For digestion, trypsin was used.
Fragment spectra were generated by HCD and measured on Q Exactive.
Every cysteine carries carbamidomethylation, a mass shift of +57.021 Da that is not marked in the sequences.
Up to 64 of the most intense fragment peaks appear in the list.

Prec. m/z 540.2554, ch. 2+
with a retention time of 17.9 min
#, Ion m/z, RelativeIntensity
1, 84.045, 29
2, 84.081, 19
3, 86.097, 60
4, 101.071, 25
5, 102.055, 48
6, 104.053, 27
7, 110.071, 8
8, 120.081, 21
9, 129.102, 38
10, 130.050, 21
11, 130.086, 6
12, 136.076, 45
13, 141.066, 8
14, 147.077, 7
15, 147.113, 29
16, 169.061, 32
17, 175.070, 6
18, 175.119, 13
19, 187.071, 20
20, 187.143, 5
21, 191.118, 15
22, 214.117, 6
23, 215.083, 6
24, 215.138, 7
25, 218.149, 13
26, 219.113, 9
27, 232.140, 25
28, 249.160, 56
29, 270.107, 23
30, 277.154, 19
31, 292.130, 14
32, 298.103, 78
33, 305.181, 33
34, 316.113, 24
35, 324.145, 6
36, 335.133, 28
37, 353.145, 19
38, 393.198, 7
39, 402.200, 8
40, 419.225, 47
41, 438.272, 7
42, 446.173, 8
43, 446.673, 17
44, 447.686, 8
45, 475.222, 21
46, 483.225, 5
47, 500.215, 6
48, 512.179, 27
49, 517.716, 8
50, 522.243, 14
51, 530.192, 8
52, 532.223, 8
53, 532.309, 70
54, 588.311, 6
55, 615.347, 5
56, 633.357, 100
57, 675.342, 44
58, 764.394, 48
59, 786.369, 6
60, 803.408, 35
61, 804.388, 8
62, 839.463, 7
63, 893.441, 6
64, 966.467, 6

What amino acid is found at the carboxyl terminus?
K, that is, lysine.

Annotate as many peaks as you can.
- 147.113: y1 +K
- 218.149: y2 +A
- 305.181: y3 +S
- 419.225: y4 +N
- 532.309: y5 +L
- 633.357: y6 +T
- 764.394: y7 +M
- 893.441: y8 +E
- 187.071: b2 +EG
- 316.113: b3 +E
- 129.102: y1-H2O
- 130.086: y1-NH3
- 402.200: y4-NH3
- 615.347: y6-H2O
- 169.061: b2-H2O
- 298.103: b3-H2O
- 530.192: b5-H2O
- 102.055: a1
- 187.143: internal-TL-CO
- 215.138: internal-TL
- 475.222: internal-EMTL
- 84.045: E-H2O immonium
- 84.081: K-NH3 immonium
- 86.097: L/I immonium
- 104.053: M immonium

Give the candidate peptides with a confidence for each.
EGEMTLNSAK, near certain, 99%

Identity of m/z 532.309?
That's y5 at m/z 532.309, in other words the last 5 residues (LNSAK), charge 1+.